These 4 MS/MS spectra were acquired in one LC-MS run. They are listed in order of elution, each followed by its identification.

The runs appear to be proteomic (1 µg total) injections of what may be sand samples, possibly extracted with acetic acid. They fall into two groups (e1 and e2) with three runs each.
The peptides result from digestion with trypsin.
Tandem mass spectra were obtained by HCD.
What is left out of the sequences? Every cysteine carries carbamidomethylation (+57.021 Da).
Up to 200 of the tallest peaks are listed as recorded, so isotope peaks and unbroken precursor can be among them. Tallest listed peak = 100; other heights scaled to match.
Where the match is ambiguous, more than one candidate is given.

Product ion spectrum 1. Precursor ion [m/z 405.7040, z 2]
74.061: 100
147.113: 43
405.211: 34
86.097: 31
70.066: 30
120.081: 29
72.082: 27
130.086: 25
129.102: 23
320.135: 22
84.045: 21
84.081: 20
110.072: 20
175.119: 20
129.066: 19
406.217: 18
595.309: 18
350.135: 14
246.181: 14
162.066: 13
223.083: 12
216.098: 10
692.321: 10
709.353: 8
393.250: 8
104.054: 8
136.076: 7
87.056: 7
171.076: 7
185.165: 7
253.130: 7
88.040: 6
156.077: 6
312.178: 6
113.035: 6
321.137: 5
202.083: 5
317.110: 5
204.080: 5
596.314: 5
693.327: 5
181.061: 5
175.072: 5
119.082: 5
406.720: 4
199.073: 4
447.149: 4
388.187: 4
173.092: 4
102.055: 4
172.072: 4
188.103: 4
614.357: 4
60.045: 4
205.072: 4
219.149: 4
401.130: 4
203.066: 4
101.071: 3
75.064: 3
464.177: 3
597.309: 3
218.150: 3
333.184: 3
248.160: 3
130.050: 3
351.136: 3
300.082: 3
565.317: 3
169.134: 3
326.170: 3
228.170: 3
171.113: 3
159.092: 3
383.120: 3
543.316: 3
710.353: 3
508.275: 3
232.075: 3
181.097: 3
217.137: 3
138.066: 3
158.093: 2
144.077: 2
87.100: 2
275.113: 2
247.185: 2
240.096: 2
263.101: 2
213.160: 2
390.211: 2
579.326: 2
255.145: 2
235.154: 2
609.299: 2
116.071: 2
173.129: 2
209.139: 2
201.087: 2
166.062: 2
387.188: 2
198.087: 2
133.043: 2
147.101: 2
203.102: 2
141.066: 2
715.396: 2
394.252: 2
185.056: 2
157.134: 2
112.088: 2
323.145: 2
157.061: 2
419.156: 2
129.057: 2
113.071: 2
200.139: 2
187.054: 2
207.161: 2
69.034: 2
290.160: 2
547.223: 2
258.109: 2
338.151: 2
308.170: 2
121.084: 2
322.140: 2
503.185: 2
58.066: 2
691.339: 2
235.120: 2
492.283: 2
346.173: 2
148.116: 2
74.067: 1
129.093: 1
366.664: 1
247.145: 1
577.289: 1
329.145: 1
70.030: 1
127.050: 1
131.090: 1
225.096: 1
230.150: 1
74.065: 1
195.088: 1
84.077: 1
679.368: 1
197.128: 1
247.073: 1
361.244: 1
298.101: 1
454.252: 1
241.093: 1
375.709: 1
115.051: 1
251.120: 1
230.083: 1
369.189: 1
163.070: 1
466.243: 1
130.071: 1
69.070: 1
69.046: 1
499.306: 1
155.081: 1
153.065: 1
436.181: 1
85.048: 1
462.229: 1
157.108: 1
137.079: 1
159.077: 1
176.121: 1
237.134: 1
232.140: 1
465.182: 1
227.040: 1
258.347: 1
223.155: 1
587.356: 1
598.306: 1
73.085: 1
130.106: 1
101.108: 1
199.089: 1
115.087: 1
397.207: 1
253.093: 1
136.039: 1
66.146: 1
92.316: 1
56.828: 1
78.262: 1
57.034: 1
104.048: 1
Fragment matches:
60.05,imm(S)
72.08,imm(V)
73.09,imm(V) iso1
74.06,a1
75.06,a1 iso1
84.08,imm(K-NH3)
87.06,imm(N)
88.04,imm(D)
101.11,imm(K)
120.08,imm(F)
121.08,imm(F) iso1
129.10,y1-H2O
130.09,y1-NH3
131.09,y1-NH3 iso1
147.11,y1
148.12,y1 iso1
188.10,a2
198.09,b2-H2O
199.07,b2-NH3
216.10,b2
228.17,y2-H2O
246.18,y2
247.19,y2 iso1
317.11,internal-NSD
346.17,y6-H2O^2+
350.14,internal-SDF
351.14,internal-SDF iso1
393.25,y3
394.25,y3 iso1
401.13,b4-NH3
464.18,internal-NSDF
465.18,internal-NSDF iso1
508.28,y4
595.31,y5
596.31,y5 iso1
691.34,y6-H2O
692.32,y6-NH3
693.33,y6-NH3 iso1
709.35,y6
710.35,y6 iso1
Rank 1: TNSDFVK (prob. 0.99)
PTMs: none
Precursor neutral mass: 809.393 Da

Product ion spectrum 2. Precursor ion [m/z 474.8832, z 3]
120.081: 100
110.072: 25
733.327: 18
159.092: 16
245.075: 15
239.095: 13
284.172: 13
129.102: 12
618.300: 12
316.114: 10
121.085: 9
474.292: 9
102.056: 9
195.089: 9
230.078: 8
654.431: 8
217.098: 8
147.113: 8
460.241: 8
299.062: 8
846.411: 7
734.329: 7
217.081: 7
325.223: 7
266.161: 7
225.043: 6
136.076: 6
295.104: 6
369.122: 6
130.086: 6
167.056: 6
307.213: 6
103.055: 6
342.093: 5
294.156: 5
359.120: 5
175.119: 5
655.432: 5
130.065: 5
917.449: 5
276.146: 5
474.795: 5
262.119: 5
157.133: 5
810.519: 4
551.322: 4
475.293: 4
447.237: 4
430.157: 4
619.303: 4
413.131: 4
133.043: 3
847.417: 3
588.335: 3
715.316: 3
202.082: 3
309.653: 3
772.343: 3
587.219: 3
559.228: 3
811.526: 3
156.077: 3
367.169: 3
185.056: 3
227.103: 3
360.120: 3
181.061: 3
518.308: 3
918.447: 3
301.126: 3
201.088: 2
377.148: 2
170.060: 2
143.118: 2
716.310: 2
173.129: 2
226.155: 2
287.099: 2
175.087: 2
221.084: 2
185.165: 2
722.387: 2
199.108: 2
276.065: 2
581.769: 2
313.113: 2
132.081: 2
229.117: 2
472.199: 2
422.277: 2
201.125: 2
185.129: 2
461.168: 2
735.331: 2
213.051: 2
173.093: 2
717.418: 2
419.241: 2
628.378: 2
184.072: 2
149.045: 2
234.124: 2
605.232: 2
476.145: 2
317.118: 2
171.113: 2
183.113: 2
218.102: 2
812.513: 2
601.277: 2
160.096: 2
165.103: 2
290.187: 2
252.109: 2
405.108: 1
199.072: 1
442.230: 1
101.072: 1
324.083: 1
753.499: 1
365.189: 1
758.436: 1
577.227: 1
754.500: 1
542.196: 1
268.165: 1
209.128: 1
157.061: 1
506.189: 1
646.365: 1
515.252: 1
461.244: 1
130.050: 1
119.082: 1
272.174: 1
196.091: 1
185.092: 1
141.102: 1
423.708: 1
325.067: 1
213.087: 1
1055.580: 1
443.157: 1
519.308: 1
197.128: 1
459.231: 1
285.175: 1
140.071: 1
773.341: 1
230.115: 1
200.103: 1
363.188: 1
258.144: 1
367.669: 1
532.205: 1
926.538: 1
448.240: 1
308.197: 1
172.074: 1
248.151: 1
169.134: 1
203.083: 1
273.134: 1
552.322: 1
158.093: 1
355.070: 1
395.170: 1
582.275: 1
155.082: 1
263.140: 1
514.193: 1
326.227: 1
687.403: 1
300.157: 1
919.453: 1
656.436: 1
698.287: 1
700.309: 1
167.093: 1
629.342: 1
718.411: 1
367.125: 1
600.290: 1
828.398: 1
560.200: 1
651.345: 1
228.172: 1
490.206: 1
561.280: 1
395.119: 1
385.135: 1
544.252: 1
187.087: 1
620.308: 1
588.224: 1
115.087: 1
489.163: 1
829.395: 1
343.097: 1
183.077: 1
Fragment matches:
102.06,imm(E)
110.07,imm(H)
120.08,imm(F)
121.09,imm(F) iso1
129.10,y1-H2O
130.09,y1-NH3
136.08,imm(Y)
147.11,y1
234.12,a2
262.12,b2
266.16,y2-H2O
284.17,y2
285.18,y2 iso1
287.10,internal-DGN
300.16,internal-ALD
309.65,y5^2+
316.11,internal-DEA
317.12,internal-DEA iso1
359.12,internal-NDE
360.12,internal-NDE iso1
367.17,y6^2+
367.67,y6^2+ iso1
377.15,b3
423.71,y7^2+
430.16,internal-NDEA
447.24,y3
448.24,y3 iso1
459.23,y8^2+
489.16,b4-NH3
506.19,b4
544.25,y4-NH3
560.20,b5-NH3
561.28,y4
577.23,b5
601.28,y5-NH3
618.30,y5
619.30,y5 iso1
620.31,y5 iso2
715.32,y6-H2O
733.33,y6
734.33,y6 iso1
735.33,y6 iso2
828.40,y7-H2O
829.40,y7-H2O iso1
846.41,y7
847.42,y7 iso1
917.45,y8
918.45,y8 iso1
919.45,y8 iso2
Rank 1: FNDEALDGNYHK (prob. 0.99)
PTMs: none
Precursor neutral mass: 1421.628 Da

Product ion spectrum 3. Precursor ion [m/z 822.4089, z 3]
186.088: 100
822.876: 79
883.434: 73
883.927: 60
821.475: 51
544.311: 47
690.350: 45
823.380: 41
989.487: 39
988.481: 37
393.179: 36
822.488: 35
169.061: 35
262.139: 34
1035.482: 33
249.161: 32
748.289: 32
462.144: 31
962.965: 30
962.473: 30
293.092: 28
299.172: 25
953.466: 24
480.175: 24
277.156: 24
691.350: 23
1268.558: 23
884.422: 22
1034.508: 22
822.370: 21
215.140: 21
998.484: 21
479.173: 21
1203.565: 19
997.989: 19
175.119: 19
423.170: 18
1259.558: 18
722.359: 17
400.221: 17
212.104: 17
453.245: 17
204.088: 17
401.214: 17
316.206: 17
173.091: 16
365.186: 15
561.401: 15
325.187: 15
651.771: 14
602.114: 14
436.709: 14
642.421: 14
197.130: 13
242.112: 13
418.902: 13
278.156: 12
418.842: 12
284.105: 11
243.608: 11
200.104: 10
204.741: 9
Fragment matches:
169.06,b2-NH3
173.09,internal-TA
186.09,b2
197.13,internal-IT-H2O
200.10,internal-AAG
212.10,internal-GPG
215.14,internal-IT
262.14,y2
299.17,b3
393.18,y3
400.22,b4
453.25,b5-H2O
690.35,y6
691.35,y6 iso1
883.43,y18^2+
953.47,y20-H2O^2+
962.47,y20^2+
988.48,y10
989.49,y21-NH3^2+
997.99,y21^2+
998.48,y21^2+ iso1
Rank 1: GQITAAGTPTGTLNGHGPGSPSIMDK (prob. 0.90)
PTMs: none
Precursor neutral mass: 2464.205 Da

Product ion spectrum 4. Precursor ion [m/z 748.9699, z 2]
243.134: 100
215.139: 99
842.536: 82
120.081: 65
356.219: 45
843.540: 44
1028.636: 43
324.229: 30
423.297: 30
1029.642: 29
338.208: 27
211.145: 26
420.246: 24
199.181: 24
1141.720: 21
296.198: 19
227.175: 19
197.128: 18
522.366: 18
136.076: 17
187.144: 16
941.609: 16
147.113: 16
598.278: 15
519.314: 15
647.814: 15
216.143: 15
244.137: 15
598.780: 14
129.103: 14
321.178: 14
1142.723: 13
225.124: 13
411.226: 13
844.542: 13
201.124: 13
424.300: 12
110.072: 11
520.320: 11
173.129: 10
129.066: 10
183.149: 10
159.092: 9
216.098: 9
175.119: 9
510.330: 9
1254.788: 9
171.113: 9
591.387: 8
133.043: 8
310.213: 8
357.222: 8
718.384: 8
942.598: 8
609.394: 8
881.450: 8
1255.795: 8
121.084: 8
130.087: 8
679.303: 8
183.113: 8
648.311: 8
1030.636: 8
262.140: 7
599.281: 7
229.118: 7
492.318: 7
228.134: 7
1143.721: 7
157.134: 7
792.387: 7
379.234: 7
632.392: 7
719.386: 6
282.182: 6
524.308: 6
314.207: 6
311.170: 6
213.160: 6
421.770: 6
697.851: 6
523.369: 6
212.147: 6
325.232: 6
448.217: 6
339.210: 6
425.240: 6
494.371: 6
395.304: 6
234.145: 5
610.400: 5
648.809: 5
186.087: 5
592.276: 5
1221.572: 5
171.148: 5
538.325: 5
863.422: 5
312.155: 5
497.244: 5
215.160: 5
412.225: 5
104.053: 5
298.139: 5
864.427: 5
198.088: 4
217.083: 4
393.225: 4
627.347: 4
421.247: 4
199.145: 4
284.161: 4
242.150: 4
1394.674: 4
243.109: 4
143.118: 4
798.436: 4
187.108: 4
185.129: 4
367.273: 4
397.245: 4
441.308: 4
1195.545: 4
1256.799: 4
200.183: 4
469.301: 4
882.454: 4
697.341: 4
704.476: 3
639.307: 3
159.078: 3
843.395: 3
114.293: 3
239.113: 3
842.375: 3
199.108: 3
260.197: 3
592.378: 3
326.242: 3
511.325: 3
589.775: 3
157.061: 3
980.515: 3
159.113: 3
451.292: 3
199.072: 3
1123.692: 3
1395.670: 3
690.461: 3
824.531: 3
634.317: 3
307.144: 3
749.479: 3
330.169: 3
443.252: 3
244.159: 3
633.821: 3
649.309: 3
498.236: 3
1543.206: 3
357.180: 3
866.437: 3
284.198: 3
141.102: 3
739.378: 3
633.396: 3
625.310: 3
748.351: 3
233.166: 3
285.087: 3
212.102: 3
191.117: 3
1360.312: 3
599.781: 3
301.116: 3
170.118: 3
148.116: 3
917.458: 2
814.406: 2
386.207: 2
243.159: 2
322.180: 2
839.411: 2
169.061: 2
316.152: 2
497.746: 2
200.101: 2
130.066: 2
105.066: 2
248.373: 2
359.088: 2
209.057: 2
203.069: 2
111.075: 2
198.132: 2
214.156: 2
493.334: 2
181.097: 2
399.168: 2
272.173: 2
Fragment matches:
129.10,y1-H2O
130.09,y1-NH3
147.11,y1
148.12,y1 iso1
159.11,internal-SV-CO
171.15,internal-VV-CO
173.13,internal-LS-CO
183.11,internal-LS-H2O
183.15,internal-PL-CO
187.11,internal-SV
197.13,internal-VP
198.13,internal-VP iso1
199.15,internal-VV
199.18,internal-IL-CO
200.18,internal-IL-CO iso1
201.12,internal-LS
211.15,internal-PL
212.15,internal-PL iso1
213.16,internal-IV
215.14,a2
216.14,a2 iso1
225.12,b2-H2O
227.18,internal-IL
234.15,y2
243.13,b2
244.14,b2 iso1
284.16,internal-SVP
296.20,internal-LLS-H2O
310.21,internal-VPL
314.21,internal-LLS
321.18,y3
322.18,y3 iso1
324.23,internal-PLI
325.23,internal-PLI iso1
326.24,internal-LIV
338.21,b3-H2O
339.21,b3-H2O iso1
356.22,b3
357.22,b3 iso1
397.25,internal-LSVP
420.25,y4
421.25,y4 iso1
421.77,y8^2+
423.30,internal-VPLI
424.30,internal-VPLI iso1
441.31,a4
451.29,b4-H2O
469.30,b4
519.31,y5
522.37,internal-PLIVV
523.37,internal-PLIVV iso1
538.33,b5-H2O
609.39,internal-PLIVVS
610.40,internal-PLIVVS iso1
632.39,y6
633.40,y6 iso1
824.53,y8-H2O
842.54,y8
843.54,y8 iso1
844.54,y8 iso2
941.61,y9
1028.64,y10
1029.64,y10 iso1
1030.64,y10 iso2
1141.72,y11
1142.72,y11 iso1
1143.72,y11 iso2
Rank 1: EILLSVPLIVVSSK (prob. 0.99)
PTMs: none
Precursor neutral mass: 1495.925 Da